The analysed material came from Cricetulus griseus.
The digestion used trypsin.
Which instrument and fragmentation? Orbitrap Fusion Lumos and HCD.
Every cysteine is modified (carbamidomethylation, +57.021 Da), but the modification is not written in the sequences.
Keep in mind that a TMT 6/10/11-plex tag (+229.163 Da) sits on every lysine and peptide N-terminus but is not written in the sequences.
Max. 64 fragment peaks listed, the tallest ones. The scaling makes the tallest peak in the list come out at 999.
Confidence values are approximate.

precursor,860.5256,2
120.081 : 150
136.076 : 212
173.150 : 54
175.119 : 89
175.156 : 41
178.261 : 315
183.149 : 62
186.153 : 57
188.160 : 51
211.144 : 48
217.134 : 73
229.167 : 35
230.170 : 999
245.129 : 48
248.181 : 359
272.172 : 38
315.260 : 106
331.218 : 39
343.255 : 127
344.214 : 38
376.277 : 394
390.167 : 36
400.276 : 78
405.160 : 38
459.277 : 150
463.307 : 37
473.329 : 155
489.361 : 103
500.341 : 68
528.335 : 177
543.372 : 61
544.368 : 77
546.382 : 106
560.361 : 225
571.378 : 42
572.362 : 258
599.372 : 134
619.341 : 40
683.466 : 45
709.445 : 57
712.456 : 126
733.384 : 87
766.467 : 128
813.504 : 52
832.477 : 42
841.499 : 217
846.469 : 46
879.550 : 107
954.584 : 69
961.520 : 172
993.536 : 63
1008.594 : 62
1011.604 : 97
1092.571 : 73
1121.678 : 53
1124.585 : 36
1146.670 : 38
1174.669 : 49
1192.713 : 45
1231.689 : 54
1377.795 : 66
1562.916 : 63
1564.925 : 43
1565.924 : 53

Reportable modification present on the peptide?
No, none.

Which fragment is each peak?
| m/z | ion |
|---|---|
| 376.277 | y1 |
| 489.361 | y2 |
| 546.382 | y3 |
| 709.445 | y4 |
| 766.467 | y5 |
| 879.550 | y6 |
| 1008.594 | y7 |
| 1121.678 | y8 |
| 1192.713 | y9 |
| 1377.795 | y11 |
| 343.255 | b1 |
| 400.276 | b2 |
| 528.335 | b3 |
| 599.372 | b4 |
| 712.456 | b5 |
| 841.499 | b6 |
| 954.584 | b7 |
| 1011.604 | b8 |
| 1174.669 | b9 |
| 1231.689 | b10 |
| 315.260 | a1 |
| 500.341 | a3 |
| 571.378 | a4 |
| 813.504 | a6 |
| 1146.670 | a9 |
| 136.076 | immonium Y |
| 230.170 | whole tag |

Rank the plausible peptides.
LGQALELGYGLK
Reliability: almost certain

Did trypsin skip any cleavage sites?
No missed sites.

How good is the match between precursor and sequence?
m/z (calc) = 860.5241; error = +1.7 ppm.